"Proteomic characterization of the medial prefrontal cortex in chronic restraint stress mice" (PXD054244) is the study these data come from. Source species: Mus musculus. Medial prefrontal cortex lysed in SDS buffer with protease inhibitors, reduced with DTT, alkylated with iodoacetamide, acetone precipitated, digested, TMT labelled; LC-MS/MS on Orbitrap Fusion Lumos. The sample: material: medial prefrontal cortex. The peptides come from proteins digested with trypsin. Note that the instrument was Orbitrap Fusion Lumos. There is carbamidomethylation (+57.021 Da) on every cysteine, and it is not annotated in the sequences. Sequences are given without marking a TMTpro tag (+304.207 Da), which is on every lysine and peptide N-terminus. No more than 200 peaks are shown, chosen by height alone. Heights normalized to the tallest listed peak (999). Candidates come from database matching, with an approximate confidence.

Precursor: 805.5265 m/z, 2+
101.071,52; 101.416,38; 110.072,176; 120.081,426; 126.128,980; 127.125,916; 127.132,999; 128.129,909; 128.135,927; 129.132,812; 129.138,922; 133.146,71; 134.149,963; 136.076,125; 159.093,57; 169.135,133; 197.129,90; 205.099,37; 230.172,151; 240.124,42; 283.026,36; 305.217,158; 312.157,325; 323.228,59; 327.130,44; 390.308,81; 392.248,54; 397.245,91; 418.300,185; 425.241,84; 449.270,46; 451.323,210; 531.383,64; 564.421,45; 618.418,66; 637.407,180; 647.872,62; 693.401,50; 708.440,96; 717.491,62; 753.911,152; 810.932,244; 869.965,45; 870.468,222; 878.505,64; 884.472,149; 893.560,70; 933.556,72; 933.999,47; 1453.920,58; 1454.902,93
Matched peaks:
ion	m/z
y1 +K	451.323
y5	893.560
b1 +I	418.300
b2 +L	531.383
b3 +S	618.418
b4 +V	717.491
b6 +SE	933.556
a1	390.308
whole tag	305.217
reporter ion	126.128
reporter ion	127.125
reporter ion	127.132
reporter ion	128.129
reporter ion	128.135
reporter ion	129.132
reporter ion	129.138
reporter ion	133.146
reporter ion	134.149
Candidate: ILSVSELLK [near certain, 98%]
Formula: C62[13C]14H134N12[15N]4O20 | Monoisotopic mass: 1609.0311 Da | Cleavages seen: 6 of 8 | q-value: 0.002 | Protein match: Neuroblastoma amplified sequence (Nbas, E9Q411) | Position in protein: 1042-1050 | Measured neutral mass: 1609.038 Da | Stretches of unproven order: S5-E6